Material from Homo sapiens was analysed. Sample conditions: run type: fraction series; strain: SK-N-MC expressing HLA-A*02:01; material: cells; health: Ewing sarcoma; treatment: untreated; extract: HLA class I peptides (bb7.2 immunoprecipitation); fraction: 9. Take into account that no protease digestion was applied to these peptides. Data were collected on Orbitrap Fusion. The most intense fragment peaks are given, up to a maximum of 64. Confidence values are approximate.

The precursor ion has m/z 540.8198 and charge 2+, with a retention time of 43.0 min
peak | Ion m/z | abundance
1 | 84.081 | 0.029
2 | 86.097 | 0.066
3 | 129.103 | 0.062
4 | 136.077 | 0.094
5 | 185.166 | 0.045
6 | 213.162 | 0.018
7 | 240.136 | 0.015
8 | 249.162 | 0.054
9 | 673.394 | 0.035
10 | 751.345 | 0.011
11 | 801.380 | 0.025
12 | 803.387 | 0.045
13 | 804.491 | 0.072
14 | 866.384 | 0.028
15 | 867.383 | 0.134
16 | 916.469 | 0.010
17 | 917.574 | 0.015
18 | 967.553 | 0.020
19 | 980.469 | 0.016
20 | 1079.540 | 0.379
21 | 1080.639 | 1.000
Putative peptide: YLSKSLEKL
Confidence in the match: 90%
Elemental formula: C50H85N11O15; Intensity explained: 15%; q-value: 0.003; Observed mass: 1079.625 Da; Stretches of unproven order: S3-L9
Peak assignments:
804.491,y(7)+
917.574,y(8)+
249.162,a(2)+
84.081,K-NH3 immonium
86.097,L/I immonium
136.077,Y immonium